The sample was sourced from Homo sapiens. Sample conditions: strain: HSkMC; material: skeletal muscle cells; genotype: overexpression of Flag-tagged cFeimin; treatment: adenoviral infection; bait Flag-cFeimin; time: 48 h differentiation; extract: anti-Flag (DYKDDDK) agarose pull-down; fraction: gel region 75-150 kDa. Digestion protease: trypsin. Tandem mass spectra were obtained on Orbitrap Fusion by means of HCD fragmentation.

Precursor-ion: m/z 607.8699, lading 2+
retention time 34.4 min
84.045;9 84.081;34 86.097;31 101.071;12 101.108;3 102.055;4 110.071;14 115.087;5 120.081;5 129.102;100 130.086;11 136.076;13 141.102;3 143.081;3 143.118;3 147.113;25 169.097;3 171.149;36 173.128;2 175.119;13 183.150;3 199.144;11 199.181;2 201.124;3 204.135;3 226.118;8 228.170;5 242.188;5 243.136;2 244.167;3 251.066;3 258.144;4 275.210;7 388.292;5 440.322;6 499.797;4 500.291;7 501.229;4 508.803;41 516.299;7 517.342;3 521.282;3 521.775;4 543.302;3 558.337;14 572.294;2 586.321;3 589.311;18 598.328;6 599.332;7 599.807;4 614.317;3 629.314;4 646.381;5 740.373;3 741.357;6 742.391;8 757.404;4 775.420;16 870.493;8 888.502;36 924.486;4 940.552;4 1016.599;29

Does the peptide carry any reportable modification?
No modification to report.

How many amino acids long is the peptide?
The peptide has 10 residues.

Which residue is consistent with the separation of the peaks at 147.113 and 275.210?
The peaks are 128.097 apart, matching lysine (K) with residue mass 128.095.

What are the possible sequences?
VVKLEEELKK (99%)

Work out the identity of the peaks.
y1	147.113
y2	275.210
y3	388.292
y5	646.381
y6	775.420
y7	888.502
y8	1016.599
y8(2+)	508.803
y9(2+)	558.337
b2	199.144
b4	440.322
y1-H2O	129.102
y1-NH3	130.086
y6-H2O	757.404
y7-H2O	870.493
y8-H2O(2+)	499.797
y8-NH3(2+)	500.291
a2	171.149
internal VK	228.170
internal KL	242.188
internal LE	243.136
immonium E-H2O	84.045
immonium K-NH3	84.081
immonium L/I	86.097
immonium K	101.108
immonium E	102.055